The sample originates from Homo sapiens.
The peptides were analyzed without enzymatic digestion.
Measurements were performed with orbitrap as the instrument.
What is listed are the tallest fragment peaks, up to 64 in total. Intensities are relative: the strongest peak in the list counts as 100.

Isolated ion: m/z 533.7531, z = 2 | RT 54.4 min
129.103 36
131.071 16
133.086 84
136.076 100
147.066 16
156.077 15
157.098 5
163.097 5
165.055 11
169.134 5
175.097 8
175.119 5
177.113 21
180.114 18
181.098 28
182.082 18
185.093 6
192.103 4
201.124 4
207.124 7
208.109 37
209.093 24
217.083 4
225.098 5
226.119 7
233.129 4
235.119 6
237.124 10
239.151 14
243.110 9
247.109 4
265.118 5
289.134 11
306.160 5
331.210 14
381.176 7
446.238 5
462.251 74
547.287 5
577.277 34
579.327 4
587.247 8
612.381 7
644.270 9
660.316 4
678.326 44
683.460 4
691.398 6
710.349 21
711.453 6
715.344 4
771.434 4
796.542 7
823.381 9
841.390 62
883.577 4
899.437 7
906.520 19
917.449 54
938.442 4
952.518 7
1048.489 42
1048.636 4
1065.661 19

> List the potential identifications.
QPYTDGVRM
How sure: 99%
Other possibilities: n/a

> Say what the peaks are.
GV-CO internal at 129.103, imm(Y) at 136.076, GV internal at 157.098, b2-H2O at 208.109, b2-NH3 at 209.093, TD internal at 217.083, b2 at 226.119, YT-CO internal at 237.124, YT-H2O internal at 247.109, YT internal at 265.118, y2-NH3 at 289.134, y2 at 306.160, y4 at 462.251, y5 at 577.277, b5-H2O at 587.247, b6-H2O at 644.270, y6-H2O at 660.316, y6 at 678.326, y7-H2O at 823.381, y7 at 841.390, b8-H2O at 899.437, b8 at 917.449, y8 at 938.442

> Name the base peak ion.
m/z 136.076 is due to imm(Y), that is, the immonium ion of tyrosine.